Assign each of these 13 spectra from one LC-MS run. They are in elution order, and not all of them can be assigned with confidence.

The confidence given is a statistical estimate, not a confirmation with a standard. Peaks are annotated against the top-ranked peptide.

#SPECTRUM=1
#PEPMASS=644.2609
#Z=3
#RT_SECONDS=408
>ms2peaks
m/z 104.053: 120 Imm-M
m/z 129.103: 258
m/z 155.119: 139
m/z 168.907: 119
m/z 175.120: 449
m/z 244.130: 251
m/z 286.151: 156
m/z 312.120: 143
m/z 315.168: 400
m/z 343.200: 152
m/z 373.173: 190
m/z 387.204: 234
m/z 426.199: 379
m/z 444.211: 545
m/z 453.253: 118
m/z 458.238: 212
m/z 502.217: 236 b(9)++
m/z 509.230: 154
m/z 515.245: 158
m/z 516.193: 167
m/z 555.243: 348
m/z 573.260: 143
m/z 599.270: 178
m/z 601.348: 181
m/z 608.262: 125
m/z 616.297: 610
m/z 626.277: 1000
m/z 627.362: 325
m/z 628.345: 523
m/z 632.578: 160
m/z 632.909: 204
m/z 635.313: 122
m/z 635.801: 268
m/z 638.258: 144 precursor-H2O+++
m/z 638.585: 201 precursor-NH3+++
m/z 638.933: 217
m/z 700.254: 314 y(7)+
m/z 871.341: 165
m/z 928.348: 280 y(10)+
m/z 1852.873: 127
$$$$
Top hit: MKRDDEGGNGGNGEGHADD, 0.60; other, 0.40

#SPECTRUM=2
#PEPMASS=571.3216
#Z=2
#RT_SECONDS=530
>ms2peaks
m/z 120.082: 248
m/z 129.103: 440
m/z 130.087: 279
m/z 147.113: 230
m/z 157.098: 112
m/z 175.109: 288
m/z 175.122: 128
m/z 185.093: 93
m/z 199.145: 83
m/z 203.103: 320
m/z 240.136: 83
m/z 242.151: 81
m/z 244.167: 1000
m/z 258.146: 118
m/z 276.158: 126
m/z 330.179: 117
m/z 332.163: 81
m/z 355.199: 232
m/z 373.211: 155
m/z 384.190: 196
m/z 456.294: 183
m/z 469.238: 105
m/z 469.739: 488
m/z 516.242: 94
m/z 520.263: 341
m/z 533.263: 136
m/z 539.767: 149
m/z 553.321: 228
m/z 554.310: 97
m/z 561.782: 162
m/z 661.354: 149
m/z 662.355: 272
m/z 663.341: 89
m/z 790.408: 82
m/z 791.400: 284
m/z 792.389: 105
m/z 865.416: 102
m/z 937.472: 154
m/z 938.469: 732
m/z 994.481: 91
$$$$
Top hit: unidentified

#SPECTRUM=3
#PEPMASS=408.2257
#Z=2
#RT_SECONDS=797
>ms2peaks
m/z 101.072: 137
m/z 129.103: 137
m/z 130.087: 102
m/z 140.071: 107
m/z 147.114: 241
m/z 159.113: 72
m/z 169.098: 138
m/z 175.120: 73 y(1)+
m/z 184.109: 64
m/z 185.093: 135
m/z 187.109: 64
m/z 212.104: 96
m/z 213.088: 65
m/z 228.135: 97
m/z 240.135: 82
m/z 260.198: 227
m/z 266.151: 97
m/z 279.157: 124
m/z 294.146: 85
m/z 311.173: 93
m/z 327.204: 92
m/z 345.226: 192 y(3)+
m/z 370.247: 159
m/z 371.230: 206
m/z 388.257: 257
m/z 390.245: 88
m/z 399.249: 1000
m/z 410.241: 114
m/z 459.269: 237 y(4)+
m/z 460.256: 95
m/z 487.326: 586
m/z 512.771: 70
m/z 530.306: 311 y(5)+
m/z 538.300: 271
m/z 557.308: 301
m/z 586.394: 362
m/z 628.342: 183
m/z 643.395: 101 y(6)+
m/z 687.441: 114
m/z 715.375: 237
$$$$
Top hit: GDLANGIR, 0.90; VSAPDGLR picked at isotope +1, 0.05
Different peptides fit this precursor.
Modifications: none | Calculated mass: 814.4297 Da | Error: +8.7 ppm | Matched intensity: 13% | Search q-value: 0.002 | Protein match: Transcriptional regulator, Cro/CI family (DVU_1144, Q72CY7)
Probably co-isolated: QTVVQIK (2+, m/z 408.26): y(1)+ 147.114, y(2)+ 260.198, y(3)+ 388.257, y(4)+ 487.326, y(5)+ 586.394, y(6)+ 687.441

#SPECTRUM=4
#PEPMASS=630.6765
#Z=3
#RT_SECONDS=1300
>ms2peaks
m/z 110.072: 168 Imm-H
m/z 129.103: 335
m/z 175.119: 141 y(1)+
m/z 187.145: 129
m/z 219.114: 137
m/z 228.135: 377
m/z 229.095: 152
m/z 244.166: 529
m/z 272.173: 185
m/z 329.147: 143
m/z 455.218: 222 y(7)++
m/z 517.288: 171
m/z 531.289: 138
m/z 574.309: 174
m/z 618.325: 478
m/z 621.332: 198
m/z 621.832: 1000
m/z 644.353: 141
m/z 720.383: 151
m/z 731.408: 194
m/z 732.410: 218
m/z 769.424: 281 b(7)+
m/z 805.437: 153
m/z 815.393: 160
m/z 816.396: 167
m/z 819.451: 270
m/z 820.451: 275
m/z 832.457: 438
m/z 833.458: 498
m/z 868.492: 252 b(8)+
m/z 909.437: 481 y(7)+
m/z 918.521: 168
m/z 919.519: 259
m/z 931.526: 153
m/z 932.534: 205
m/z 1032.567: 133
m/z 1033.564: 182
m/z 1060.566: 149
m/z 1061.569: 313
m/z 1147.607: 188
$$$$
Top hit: VRGDVLEVIPAYHHER, 0.75; other, 0.25

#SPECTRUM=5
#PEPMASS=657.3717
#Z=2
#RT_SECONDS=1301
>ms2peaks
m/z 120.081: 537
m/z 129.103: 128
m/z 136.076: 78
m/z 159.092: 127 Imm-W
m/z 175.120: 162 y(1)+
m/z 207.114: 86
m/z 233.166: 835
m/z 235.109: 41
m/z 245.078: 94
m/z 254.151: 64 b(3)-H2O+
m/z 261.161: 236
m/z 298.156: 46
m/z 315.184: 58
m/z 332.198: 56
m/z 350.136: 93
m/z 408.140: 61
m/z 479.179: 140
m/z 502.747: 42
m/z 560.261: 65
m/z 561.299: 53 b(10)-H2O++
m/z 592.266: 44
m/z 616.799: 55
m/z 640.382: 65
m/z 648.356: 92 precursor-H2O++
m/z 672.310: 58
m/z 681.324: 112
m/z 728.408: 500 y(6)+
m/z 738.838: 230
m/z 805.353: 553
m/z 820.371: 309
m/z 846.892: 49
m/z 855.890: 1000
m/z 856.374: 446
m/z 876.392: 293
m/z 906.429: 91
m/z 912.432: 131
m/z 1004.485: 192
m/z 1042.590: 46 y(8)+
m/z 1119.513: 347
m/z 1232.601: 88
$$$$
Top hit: ASLWKPLSQQR, 0.60; other, 0.40

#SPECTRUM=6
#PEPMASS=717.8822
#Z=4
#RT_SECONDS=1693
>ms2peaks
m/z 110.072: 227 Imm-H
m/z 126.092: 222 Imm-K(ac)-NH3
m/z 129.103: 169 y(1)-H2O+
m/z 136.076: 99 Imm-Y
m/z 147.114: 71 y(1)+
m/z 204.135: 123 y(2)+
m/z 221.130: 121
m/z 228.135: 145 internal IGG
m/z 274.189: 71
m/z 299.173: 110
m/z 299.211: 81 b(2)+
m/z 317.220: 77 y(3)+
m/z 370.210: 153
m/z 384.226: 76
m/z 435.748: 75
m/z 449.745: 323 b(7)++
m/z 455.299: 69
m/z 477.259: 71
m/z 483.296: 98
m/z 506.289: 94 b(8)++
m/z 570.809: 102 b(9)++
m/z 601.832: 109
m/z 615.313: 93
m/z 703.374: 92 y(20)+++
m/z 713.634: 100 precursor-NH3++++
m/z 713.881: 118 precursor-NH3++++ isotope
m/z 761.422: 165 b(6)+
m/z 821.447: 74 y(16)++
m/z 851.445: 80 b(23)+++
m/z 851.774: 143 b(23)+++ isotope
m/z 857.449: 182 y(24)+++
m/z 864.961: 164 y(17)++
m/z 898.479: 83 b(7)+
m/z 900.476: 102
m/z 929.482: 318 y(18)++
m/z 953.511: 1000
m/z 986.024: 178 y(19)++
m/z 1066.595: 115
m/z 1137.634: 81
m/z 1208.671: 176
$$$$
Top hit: K(ac)KYDLAHIESGAIFREHIGGGTELGK, 0.50; KK(ac)YDLAHIESGAIFREHIGGGTELGK, 0.40; other, 0.10
Localization is not certain.
Protein match: Adenylate kinase (adk, Q72AR0)

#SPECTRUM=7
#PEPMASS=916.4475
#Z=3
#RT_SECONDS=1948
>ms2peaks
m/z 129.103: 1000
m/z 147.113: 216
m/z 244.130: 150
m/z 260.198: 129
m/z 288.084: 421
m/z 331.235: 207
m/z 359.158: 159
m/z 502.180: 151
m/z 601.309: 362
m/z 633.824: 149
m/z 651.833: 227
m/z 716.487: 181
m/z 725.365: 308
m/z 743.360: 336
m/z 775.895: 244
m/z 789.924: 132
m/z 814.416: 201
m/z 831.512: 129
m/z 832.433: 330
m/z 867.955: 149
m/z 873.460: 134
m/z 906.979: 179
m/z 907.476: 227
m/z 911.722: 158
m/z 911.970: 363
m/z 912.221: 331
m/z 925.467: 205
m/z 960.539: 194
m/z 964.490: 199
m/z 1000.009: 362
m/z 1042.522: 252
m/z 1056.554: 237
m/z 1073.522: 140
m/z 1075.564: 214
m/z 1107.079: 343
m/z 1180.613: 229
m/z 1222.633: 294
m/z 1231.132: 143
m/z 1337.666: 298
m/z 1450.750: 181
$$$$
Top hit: unidentified

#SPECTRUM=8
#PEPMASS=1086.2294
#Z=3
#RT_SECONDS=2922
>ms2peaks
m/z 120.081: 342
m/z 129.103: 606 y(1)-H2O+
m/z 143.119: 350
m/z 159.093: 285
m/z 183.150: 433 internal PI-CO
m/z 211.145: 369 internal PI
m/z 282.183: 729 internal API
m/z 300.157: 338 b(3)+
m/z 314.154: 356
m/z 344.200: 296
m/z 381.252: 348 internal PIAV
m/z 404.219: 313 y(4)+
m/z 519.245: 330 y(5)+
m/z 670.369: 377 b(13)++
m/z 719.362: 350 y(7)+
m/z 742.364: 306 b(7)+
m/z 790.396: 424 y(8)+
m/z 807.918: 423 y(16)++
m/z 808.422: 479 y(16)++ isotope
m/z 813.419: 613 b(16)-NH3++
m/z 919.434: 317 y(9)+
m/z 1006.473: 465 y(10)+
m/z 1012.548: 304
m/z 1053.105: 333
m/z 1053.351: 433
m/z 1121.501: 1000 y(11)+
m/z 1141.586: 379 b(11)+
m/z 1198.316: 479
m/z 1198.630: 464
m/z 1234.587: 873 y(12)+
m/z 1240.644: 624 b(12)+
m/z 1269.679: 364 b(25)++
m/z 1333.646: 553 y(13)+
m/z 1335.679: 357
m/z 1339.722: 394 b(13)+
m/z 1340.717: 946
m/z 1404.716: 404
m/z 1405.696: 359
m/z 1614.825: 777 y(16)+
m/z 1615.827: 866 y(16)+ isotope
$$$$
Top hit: LADIEAEAKEAVVMTAPIAVLDSEASLDAADK, 0.90
Modifications: none | Calculated mass: 3255.6432 Da | Error: +7.1 ppm | Matched intensity: 70% | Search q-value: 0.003 | Protein match: S-layer protein (slp, Q6M088)

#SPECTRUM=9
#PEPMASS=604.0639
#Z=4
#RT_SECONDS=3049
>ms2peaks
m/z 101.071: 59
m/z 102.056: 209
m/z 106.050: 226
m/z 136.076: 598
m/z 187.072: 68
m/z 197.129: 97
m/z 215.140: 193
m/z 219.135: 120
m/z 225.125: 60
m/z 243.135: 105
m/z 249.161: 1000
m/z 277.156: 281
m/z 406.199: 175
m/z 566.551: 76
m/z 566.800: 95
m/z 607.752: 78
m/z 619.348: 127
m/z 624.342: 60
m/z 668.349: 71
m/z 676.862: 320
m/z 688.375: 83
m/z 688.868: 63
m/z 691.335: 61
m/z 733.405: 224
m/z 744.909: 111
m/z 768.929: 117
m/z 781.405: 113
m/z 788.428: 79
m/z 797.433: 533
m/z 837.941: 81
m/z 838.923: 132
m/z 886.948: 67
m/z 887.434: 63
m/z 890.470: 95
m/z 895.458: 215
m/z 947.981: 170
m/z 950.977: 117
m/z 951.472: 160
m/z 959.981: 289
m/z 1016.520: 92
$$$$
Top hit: no confident match

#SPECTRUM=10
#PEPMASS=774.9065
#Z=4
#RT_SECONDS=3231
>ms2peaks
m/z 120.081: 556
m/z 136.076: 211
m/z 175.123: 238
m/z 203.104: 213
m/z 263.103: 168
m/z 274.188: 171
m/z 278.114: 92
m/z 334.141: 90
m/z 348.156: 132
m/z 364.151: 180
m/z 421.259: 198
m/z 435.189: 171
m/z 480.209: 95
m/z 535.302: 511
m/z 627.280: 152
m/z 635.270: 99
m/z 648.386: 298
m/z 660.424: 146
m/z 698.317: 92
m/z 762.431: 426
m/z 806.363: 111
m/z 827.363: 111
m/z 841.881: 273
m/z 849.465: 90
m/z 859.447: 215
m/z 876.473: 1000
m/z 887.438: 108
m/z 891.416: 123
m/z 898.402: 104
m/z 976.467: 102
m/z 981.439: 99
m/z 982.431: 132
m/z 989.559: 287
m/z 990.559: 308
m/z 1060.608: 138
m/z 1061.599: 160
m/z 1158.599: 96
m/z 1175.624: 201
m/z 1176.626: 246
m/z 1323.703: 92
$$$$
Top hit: none found
Several fragments fit a peptide of similar m/z: TTYNFAEATFDALNNLNFVR (3+, m/z 774.38): b(2)+ 203.104, y(2)+ 274.188, b(4)+ 480.209, y(4)+ 535.302, b(5)+ 627.280, y(5)+ 648.386, b(6)+ 698.317, y(6)+ 762.431, b(7)+ 827.363, y(7)+ 876.473, y(8)+ 989.559, y(10)+ 1175.624

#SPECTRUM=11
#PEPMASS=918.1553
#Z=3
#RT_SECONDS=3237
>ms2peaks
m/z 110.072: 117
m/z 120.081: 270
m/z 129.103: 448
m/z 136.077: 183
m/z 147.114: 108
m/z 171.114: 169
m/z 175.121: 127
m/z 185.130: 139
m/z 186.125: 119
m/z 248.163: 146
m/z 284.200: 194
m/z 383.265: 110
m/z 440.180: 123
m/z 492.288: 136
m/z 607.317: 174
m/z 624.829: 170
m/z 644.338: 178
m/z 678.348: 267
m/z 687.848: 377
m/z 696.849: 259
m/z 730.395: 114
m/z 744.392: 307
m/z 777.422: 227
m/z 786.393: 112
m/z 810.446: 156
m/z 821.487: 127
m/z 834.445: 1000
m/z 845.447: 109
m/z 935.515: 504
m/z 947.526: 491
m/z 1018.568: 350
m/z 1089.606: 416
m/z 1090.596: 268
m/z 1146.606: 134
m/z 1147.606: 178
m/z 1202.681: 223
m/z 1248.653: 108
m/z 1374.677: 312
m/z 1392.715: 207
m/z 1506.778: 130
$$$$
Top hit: not identified

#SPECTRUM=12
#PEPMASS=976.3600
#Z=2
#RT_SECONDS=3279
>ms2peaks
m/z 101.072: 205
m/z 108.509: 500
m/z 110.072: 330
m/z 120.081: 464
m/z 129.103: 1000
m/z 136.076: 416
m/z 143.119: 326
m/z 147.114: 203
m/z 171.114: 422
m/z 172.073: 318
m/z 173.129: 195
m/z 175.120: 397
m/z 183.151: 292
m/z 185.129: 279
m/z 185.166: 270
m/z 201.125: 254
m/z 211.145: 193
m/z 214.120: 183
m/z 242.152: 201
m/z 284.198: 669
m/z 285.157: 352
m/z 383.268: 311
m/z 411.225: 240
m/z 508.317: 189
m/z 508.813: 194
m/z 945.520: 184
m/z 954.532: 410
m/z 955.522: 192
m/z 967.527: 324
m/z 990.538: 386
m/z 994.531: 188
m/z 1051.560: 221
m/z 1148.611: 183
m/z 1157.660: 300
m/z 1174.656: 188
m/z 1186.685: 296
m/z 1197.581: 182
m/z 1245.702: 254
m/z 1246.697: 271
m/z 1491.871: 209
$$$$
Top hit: not identified

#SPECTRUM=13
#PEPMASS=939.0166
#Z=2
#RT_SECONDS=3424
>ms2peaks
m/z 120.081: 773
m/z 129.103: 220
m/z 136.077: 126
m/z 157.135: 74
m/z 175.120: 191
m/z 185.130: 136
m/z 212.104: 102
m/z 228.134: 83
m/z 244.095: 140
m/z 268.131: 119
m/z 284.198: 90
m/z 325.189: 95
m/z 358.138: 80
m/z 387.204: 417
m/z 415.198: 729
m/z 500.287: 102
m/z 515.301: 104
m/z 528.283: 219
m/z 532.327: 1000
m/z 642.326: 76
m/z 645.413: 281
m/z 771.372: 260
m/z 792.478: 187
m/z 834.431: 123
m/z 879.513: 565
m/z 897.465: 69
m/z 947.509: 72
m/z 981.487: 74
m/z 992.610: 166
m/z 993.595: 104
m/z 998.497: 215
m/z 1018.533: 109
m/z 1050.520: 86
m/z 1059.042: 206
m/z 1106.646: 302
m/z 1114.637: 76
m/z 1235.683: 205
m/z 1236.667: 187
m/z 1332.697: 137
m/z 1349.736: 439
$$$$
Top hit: unknown

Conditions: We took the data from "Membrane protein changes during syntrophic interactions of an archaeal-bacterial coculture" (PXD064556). Organisms in this study: Nitratidesulfovibrio vulgaris str. Hildenborough and Methanococcus maripaludis S2. Sample details: material: whole cells; medium: CCMA medium, anaerobic, 37 °C; time: stationary phase. Digestion was done with trypsin. Peptides were fragmented with HCD and the spectra were recorded on Orbitrap Exploris 480.